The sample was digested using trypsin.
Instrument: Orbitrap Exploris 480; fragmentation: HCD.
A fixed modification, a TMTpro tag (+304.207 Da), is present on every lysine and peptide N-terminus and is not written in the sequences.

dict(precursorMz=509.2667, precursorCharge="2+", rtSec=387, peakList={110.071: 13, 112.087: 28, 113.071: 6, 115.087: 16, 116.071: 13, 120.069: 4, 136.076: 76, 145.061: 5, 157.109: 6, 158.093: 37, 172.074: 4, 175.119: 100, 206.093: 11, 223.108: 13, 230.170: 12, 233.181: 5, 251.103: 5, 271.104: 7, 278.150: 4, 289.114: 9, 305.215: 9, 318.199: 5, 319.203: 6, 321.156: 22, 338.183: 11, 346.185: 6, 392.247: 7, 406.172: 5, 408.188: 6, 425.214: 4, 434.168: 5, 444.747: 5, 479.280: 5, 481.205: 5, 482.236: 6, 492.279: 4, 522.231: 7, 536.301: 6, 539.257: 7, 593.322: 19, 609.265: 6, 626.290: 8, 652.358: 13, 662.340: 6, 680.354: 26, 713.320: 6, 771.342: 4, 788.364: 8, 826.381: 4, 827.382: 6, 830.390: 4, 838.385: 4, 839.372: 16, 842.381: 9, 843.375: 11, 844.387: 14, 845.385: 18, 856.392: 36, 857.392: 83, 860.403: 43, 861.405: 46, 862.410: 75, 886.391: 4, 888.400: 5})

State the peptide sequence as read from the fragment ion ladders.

The precursor's neutral mass is 1016.519 Da, given m/z 509.2667 and charge 2+.

y series (read from the C-terminus; start 19.018, water plus a proton):
y1 175.119: +156.101 = R
y2 338.183: +163.064 = Y
y3 425.214: +87.031 = S
y4 482.236: +57.022 = G
y5 539.257: +57.021 = G
y6 626.290: +87.033 = S
What remains between the final y ion and the whole peptide (MH+)? 391.24 = S with the terminal +304.21

b series | from N-terminus | start H+ (1.007):
b1 392.247: +391.240 = S with the terminal +304.21
b2 479.280: +87.033 = S
b3 536.301: +57.021 = G
b4 593.322: +57.021 = G
b5 680.354: +87.032 = S
Mass difference, last b ion to MH+ minus H2O: 319.16 = perhaps R + Y (order unknown)

For the matched peptide, SSGGSYR, the calculated mass is 1016.521 Da.

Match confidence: firm
Matched peaks: 112.087 immonium R-NH3, 136.076 immonium Y, 157.109 y1-H2O, 158.093 y1-NH3, 175.119 y1, 289.114 int(SGGS), 305.215 tag ion, 321.156 y2-NH3, 338.183 y2, 392.247 b1, 408.188 y3-NH3, 425.214 y3, 479.280 b2, 482.236 y4, 522.231 y5-NH3, 536.301 b3, 539.257 y5, 593.322 b4, 609.265 y6-NH3, 626.290 y6, 652.358 a5, 662.340 b5-H2O, 680.354 b5